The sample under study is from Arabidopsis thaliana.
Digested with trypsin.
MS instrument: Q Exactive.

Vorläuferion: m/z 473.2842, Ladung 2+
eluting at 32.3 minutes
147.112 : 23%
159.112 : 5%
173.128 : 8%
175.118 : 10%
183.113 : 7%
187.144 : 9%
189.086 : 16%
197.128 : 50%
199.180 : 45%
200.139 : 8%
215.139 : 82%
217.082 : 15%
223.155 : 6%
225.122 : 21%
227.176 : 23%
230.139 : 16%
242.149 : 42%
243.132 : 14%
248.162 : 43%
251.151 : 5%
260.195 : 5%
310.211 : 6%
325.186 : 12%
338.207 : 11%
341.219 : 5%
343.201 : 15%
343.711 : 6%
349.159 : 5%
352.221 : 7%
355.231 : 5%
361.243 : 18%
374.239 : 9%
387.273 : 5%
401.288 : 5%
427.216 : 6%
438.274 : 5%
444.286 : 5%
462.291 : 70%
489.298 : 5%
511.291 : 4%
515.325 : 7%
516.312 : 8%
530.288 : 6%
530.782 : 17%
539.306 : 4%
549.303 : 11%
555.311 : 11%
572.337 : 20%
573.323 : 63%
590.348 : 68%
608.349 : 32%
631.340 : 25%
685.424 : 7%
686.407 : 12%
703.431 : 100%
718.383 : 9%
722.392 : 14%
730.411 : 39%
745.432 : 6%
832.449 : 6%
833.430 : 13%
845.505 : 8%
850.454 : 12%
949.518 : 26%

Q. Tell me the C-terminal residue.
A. Lysine (K)

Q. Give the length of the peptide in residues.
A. 8 amino acid residues.

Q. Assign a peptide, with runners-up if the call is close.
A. ELLQTLTK
Estimated confidence: 0.99
Other contenders: none close

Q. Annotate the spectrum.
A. 703.431 [y6] | 215.139 [a2] | 462.291 [y4] | 590.348 [y5] | 573.323 [y5-NH3] | 199.180 [int LL-CO] | 248.162 [y2] | 242.149 [int LQ] | 227.176 [int LL] | 147.112 [y1] | 225.122 [b2-H2O] | 572.337 [y5-H2O] | 361.243 [y3] | 243.132 [b2] | 686.407 [y6-NH3] | 338.207 [b3-H2O] | 352.221 [y6++] | 685.424 [y6-H2O] | 343.711 [y6-NH3++] | 355.231 [int LLQ] | 444.286 [y4-H2O]

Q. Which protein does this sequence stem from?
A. S5 DRBM domain-containing protein (At1g64880, A0A178WD24), residues 174 to 181 (other genes whose proteins hold it: 2).